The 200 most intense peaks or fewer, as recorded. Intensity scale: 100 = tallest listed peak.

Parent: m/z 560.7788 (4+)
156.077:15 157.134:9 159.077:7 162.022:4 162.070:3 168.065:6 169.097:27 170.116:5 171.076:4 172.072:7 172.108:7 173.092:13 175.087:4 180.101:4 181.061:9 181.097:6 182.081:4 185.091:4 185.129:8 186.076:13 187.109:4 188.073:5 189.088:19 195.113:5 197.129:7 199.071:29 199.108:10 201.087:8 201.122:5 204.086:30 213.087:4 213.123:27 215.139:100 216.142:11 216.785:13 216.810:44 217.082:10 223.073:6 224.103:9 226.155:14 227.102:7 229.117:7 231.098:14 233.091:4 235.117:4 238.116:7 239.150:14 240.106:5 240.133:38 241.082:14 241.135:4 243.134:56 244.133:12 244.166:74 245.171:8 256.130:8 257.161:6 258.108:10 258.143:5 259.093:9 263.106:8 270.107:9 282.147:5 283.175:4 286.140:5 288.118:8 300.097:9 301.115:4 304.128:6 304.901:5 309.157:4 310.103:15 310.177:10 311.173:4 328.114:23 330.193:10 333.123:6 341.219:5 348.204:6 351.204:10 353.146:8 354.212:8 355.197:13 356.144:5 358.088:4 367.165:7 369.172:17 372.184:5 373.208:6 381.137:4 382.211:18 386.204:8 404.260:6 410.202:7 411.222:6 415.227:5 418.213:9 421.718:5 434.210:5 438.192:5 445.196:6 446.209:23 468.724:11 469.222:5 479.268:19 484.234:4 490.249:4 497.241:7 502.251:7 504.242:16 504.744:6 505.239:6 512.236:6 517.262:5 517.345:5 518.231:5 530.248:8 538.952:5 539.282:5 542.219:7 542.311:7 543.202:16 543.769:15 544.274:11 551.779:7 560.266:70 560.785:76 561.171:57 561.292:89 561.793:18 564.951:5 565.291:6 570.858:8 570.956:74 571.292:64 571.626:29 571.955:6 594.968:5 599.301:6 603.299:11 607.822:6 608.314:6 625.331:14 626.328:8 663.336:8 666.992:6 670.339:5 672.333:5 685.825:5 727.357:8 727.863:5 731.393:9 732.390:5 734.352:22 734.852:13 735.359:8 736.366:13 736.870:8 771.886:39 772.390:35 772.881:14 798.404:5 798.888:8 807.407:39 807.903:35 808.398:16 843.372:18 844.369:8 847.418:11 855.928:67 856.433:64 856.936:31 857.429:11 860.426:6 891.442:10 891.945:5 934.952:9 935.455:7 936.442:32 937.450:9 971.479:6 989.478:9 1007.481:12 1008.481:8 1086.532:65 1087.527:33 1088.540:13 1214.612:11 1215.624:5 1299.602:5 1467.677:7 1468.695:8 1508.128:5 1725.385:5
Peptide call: LEESAPAAEQKPEEKTEEPK
Confidence: 0.99
Alternative assignments: none close
Modified residues: none | Matched intensity: 51% | Bonds covered: 14 of 19 | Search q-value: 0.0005 | Order not shown by the fragments: L1-E2, E3-S4, E9-Q10, P19-K20
Identified fragments:
244.166 y2
373.208 y3
187.109 y3^2+
502.251 y4
603.299 y5
731.393 y6
989.478 y8
1086.532 y9
543.769 y9^2+
607.822 y10^2+
736.366 y12^2+
771.886 y13^2+
807.407 y14^2+
855.928 y15^2+
570.956 y15^3+
891.442 y16^2+
243.134 b2
530.248 b5
226.155 y2-H2O
355.197 y3-H2O
421.718 y7-H2O^2+
599.301 y10-NH3^2+
663.336 y11-NH3^2+
727.357 y12-H2O^2+
798.404 y14-H2O^2+
798.888 y14-NH3^2+
847.418 y15-NH3^2+
512.236 b5-H2O
215.139 a2
159.077 int. SA
169.097 int. AP
173.092 int. AE-CO
189.088 int. ES-CO
199.071 int. ES-H2O
199.108 int. PE-CO
201.087 int. AE
213.087 int. TE-H2O
217.082 int. ES
227.102 int. PE
231.098 int. TE
238.116 int. SAP-H2O
240.133 int. APA
241.082 int. EE-H2O
256.130 int. SAP
257.161 int. QK
258.108 int. EQ
258.143 int. EK
259.093 int. EE
270.107 int. ESA-H2O
288.118 int. ESA
311.173 int. APAA
354.212 int. QKP
356.144 int. PEE
386.204 int. EQK
625.331 int. PAAEQK
216.142 a2 M+1
241.135 int. APA M+1
245.171 y2 M+1
544.274 y9^2+ M+1
571.292 y15^3+ M+1
571.626 y15^3+ M+2
626.328 int. PAAEQK M+1
727.863 y12-H2O^2+ M+1
732.390 y6 M+1
736.870 y12^2+ M+1
772.390 y13^2+ M+1
807.903 y14^2+ M+1
808.398 y14^2+ M+2
856.433 y15^2+ M+1
856.936 y15^2+ M+2
891.945 y16^2+ M+1
1087.527 y9 M+1
1088.540 y9 M+2

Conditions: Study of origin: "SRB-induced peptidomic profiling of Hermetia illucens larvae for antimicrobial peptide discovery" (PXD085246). Organism of origin: Hermetia illucens. Whole larvae collected 24 h after injection were ground in liquid nitrogen and lysed in 8 M urea with protease inhibitor, sonicated and centrifuged; peptides were collected by ultrafiltration and analysed by EASY-nLC 1200 nanoLC-MS/MS on a Q Exactive HF-X. Conditions of this sample: material: whole larvae; time: fifth-instar larvae, 24 h after challenge; treatment: untreated control; extract: 8 M urea lysate, ultrafiltration filtrate (peptides). Digestion protocol: none (no protease). How were the spectra acquired? On Q Exactive HF-X, using HCD.